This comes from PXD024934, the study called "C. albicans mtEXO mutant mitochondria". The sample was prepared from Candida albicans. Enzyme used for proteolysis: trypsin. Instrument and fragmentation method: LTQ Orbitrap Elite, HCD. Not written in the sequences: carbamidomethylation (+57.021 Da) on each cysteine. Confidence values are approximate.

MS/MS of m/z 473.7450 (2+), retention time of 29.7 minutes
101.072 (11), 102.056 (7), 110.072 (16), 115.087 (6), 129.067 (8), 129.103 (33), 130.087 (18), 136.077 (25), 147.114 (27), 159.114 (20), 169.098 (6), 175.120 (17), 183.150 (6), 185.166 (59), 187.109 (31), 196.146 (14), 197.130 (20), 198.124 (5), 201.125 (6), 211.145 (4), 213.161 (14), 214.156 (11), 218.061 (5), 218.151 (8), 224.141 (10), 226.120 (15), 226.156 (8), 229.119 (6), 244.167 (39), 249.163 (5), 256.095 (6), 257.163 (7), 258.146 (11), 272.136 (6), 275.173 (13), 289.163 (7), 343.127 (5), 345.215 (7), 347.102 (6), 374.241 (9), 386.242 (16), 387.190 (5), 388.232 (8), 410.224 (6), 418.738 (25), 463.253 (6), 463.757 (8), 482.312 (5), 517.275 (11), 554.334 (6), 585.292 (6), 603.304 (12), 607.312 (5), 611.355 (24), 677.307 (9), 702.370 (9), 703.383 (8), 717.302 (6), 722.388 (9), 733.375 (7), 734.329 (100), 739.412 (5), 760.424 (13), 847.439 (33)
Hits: {"VLGCEVNR": "near certain"}
Calculated mass: 945.4702 Da | Matched intensity: 28% | Cleavages seen: 6 of 7 | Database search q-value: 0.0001 | From protein: Trehalose-phosphatase (TPS2, Q5AI14) | Residues: 275-282 | Residues whose order the peaks leave open: V1-L2
Peak identities:
101.072 11 n/a
102.056 7 imm(E)
110.072 16 n/a
115.087 6 n/a
129.067 8 n/a
129.103 33 n/a
130.087 18 n/a
136.077 25 n/a
147.114 27 n/a
159.114 20 n/a
169.098 6 n/a
175.120 17 y1
183.150 6 n/a
185.166 59 a2
187.109 31 n/a
196.146 14 n/a
197.130 20 n/a
198.124 5 n/a
201.125 6 n/a
211.145 4 n/a
213.161 14 b2
214.156 11 n/a
218.061 5 n/a
218.151 8 n/a
224.141 10 n/a
226.120 15 n/a
226.156 8 n/a
229.119 6 n/a
244.167 39 n/a
249.163 5 n/a
256.095 6 n/a
257.163 7 n/a
258.146 11 n/a
272.136 6 y2-NH3
275.173 13 n/a
289.163 7 y2
343.127 5 n/a
345.215 7 n/a
347.102 6 internal GCE
374.241 9 n/a
386.242 16 n/a
387.190 5 n/a
388.232 8 y3
410.224 6 n/a
418.738 25 n/a
463.253 6 n/a
463.757 8 n/a
482.312 5 n/a
517.275 11 y4
554.334 6 n/a
585.292 6 n/a
603.304 12 n/a
607.312 5 n/a
611.355 24 n/a
677.307 9 y5
702.370 9 n/a
703.383 8 n/a
717.302 6 y6-NH3
722.388 9 n/a
733.375 7 n/a
734.329 100 y6
739.412 5 n/a
760.424 13 n/a
847.439 33 n/a